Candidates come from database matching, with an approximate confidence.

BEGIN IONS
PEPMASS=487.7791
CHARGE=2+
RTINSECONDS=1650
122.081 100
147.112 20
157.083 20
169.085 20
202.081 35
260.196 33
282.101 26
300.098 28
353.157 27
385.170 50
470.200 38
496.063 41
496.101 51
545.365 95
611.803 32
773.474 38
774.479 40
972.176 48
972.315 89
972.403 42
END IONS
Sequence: SNDLATLLK (confidence 99%)
PTMs: none
Molecular formula: C42H75N11O15
Monoisotopic mass: 973.5444 Da
Error: -0.8 ppm
Precursor neutral mass: 973.544 Da
Order taken from the database: S1-N2, D3-L4, A5-L7
Peak identities: 545.365 [y5] | 773.474 [y7] | 202.081 [b2] | 260.196 [y2] | 147.112 [y1]

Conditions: The sample was sourced from Spironucleus salmonicida. Experimental condition: extract: native anti-HA co-immunoprecipitation eluate. Digest: trypsin. Instrument for these spectra: Orbitrap Fusion Lumos.